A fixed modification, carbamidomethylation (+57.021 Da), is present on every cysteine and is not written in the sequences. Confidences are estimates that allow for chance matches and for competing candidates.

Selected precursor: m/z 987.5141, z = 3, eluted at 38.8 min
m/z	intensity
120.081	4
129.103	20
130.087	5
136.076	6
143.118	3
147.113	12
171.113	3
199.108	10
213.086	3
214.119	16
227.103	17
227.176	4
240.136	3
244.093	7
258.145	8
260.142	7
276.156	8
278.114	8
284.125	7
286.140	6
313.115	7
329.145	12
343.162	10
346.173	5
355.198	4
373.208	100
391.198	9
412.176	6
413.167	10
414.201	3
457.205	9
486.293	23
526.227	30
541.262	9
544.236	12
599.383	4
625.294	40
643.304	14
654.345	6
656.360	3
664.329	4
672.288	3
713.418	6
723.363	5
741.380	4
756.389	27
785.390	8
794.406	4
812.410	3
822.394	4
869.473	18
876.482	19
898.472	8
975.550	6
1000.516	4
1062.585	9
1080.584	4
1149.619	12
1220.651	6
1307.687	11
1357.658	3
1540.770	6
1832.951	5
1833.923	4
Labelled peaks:
147.113  y1+
276.156  y2+
373.208  y3+
486.293  y4+
599.383  y5+
713.418  y6+
876.482  y7+
975.550  y8+
1062.585  y9+
1149.619  y10+
1220.651  y11+
1307.687  y12+
654.345  y12++
214.119  b2+
329.145  b3+
457.205  b4+
544.236  b5+
643.304  b6+
756.389  b7+
869.473  b8+
1000.516  b9+
1540.770  b14+
129.103  y1-H2O+
130.087  y1-NH3+
258.145  y2-H2O+
355.198  y3-H2O+
526.227  b5-H2O+
625.294  b6-H2O+
199.108  int. PE-CO
213.086  int. PD
227.103  int. PE
227.176  int. LL
244.093  int. DQ
260.142  int. MK
278.114  int. YN
284.125  int. PDA
343.162  int. VDQ
391.198  int. YNL
413.167  int. PDAE
136.076  imm. Y
Suggested sequence: (carb)-AVDQSVLLMKPDAELSASSVYNLLPEK
Reliability: 90%
Mass error: -0.3 ppm
Matched intensity: 83%
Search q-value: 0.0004
Source protein: Alpha-2-macroglobulin (A2M, P01023)
Position in protein: 599-625
Neutral mass: 2959.520 Da
Residues whose order the peaks leave open: A1-V2, K10-E14

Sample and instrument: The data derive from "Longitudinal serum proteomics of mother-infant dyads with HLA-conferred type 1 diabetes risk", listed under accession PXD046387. Material from Homo sapiens was analysed. Recorded for this sample: material: serum; clinical group: HLA-conferred type 1 diabetes risk. Proteolysis: trypsin. Instrument: Q Exactive HF; fragmentation: HCD.